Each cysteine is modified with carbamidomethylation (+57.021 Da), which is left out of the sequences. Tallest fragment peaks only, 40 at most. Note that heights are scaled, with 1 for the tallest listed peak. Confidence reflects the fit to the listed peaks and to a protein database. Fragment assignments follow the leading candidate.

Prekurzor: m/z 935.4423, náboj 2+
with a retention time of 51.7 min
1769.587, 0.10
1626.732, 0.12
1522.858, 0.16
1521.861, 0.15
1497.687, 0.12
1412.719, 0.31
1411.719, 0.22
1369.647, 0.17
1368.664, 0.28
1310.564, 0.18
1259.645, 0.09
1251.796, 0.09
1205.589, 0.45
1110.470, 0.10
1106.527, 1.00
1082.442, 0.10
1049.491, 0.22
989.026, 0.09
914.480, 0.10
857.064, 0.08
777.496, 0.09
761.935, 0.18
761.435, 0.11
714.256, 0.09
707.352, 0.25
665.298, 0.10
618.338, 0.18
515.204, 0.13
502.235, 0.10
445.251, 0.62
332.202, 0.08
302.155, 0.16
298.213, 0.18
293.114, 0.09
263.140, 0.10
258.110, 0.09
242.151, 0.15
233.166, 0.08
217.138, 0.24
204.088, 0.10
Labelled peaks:
- 445.251: y4
- 707.352: y6 +FD
- 1049.491: y10
- 1106.527: y11 +G
- 1205.589: y12 +V
- 1368.664: y13 +Y
- 1497.687: y14 +E
- 302.155: b3 +MIG
- 502.235: b5 +AE
- 665.298: b6 +Y
- 217.138: a2
- 242.151: IGA internal
- 258.110: GAE internal
- 263.140: YV internal
- 293.114: EY internal
What it could be:
#1 MIGAEYVGIGGDFDGVNR, probability 90%
PTMs: none | Chemical formula: C81H124N22O27S | Calculated monoisotopic mass: 1868.8727 Da | Error: -1.4 ppm | Share of listed intensity explained: 55% | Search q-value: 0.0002 | Protein match: Dipeptidase (LOC113517853, A0ABM3MJ15) | Protein's organism: Galleria mellonella | Residues the ladder does not order: M1-G3, I9-D12, F13-D14, G15-R18

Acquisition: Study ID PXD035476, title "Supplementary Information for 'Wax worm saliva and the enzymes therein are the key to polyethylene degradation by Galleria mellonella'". The sample derives from Galleria mellonella. Saliva diluted in Tris-Cl/NaCl/DTT/glycerol buffer; tryptic peptides separated on Easy-nLC 1000 with PepMap C18 (15 cm), 60 min gradient; Q Exactive HF, data-dependent top-15 HCD, positive mode; Sequest/Proteome Discoverer search. Proteins were cut into peptides with trypsin. For these measurements the instrument was Q Exactive HF.